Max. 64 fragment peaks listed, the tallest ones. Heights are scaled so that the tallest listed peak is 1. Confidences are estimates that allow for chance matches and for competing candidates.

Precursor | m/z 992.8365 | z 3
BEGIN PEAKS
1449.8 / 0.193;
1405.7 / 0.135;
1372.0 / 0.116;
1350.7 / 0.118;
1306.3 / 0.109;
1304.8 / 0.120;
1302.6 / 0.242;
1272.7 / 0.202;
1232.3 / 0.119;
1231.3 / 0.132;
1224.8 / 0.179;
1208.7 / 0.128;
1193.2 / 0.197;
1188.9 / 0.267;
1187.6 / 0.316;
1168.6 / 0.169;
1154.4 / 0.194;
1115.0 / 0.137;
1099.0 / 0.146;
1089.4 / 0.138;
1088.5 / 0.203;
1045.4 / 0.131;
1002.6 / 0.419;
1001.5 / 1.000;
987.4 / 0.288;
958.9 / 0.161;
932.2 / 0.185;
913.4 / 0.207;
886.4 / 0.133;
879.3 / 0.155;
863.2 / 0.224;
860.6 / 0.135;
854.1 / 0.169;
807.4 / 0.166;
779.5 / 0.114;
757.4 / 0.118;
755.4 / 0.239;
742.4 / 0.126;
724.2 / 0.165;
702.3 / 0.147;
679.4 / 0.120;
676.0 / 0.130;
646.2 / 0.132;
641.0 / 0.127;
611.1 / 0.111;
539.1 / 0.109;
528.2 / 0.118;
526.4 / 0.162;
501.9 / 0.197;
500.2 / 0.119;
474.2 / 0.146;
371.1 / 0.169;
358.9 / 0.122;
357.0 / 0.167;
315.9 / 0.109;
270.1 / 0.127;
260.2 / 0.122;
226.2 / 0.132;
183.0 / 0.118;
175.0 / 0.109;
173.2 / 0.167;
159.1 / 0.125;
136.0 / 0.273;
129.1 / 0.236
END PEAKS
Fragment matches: y2 +LK 260.2; y4 +TL 474.2; y9 1001.5; y12 +GTI 1272.7; b2 +LR 270.1; b6 755.4; b7 +M 886.4; b8 +T 987.4; b9 +T 1088.5; b10 +V 1187.6; b12 2+ +DT 702.3; b17 2+ 932.2; b14-H2O 2+ 779.5; b11 or b24 2+ 1302.6; y9 13C 1002.6; b9 13C 1089.4
First choice: LRLEQDMTTVDTGDEGTIPLDMATLLK (confident)
Calculated monoisotopic mass: 2975.4831 Da; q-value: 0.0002; Precursor neutral mass: 2975.488 Da

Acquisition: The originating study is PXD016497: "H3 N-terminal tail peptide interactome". The analysed material came from Xenopus laevis. Conditions of this sample: material: egg extract; extract: biotinylated H3.3 N-terminal tail peptide pull-down, streptavidin beads. The proteins underwent trypsin digestion. Instrument = Orbitrap Fusion; fragmentation = HCD. Fragments were measured at unit resolution, so match them within 0.5 m/z.